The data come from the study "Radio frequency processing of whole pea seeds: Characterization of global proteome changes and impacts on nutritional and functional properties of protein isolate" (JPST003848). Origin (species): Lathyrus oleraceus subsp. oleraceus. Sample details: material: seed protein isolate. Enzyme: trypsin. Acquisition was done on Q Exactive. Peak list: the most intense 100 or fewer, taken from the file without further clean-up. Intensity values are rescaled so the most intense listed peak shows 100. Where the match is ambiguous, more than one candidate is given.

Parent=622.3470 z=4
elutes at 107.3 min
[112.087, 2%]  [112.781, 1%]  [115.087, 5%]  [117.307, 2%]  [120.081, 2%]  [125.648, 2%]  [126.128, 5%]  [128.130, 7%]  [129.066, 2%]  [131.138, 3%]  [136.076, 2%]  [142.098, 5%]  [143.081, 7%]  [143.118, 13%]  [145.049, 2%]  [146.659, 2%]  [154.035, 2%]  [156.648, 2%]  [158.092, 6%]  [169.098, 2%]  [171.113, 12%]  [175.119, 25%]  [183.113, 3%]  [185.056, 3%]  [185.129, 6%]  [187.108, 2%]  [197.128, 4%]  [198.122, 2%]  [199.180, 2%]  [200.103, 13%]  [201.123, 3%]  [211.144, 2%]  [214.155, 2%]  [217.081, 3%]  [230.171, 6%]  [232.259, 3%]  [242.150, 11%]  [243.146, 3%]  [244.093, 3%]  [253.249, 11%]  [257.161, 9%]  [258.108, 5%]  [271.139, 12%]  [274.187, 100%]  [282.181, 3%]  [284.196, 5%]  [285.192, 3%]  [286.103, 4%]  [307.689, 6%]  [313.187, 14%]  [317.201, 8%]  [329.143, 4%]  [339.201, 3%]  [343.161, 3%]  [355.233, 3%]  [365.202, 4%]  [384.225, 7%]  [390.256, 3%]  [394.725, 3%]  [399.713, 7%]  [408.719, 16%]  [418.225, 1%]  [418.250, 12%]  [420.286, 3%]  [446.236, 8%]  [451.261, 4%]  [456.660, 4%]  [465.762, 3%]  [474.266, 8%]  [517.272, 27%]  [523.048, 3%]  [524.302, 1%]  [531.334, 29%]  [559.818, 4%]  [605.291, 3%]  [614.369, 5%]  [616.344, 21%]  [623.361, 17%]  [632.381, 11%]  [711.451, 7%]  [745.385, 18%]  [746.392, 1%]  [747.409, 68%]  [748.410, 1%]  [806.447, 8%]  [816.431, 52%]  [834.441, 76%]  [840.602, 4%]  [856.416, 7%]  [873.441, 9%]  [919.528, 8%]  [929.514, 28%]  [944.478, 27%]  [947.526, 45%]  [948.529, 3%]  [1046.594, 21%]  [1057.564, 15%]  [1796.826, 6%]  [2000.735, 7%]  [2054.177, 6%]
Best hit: [+229.1629]-STLTDSLVAAAGIIAQEVAGDVR
Confidence: very high, 99%
Elemental formula: C104[13C]4H185N28[15N]O37
Error: -0.1 ppm
Matched intensity: 80%
Bond coverage: 17 of 22
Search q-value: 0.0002
Peaks accounted for:
| m/z | ion |
|---|---|
| 112.087 | immonium R-NH3 |
| 115.087 | internal-AA-CO |
| 126.128 | tag reporter |
| 128.130 | tag reporter |
| 129.066 | internal-AG |
| 131.138 | tag reporter |
| 143.081 | internal-AA |
| 143.118 | internal-VA-CO |
| 158.092 | y1-NH3 |
| 171.113 | internal-VA |
| 175.119 | y1 |
| 183.113 | internal-SL-H2O |
| 185.129 | internal-IA |
| 200.103 | internal-AQ |
| 201.123 | internal-SL |
| 217.081 | internal-TD |
| 230.171 | intact tag |
| 242.150 | internal-VAA |
| 244.093 | internal-AGD |
| 257.161 | y2-NH3 |
| 258.108 | internal-QE |
| 271.139 | internal-AAAG |
| 274.187 | y2 |
| 284.196 | internal-LVA |
| 313.187 | internal-IAQ |
| 317.201 | b1 |
| 329.143 | internal-AQE |
| 343.161 | internal-VAGD |
| 355.233 | internal-LVAA |
| 390.256 | a2 |
| 418.250 | b2 |
| 446.236 | y4 |
| 517.272 | y5 |
| 531.334 | b3 |
| 614.369 | b4-H2O |
| 616.344 | y6 |
| 632.381 | b4 |
| 745.385 | y7 |
| 746.392 | y7 isotope |
| 747.409 | b5 |
| 748.410 | b5 isotope |
| 806.447 | a6 |
| 816.431 | b6-H2O |
| 834.441 | b6 |
| 856.416 | y8-NH3 |
| 873.441 | y8 |
| 919.528 | a7 |
| 929.514 | b7-H2O |
| 944.478 | y9 |
| 947.526 | b7 |
| 948.529 | b7 isotope |
| 1046.594 | b8 |
| 1057.564 | y10 |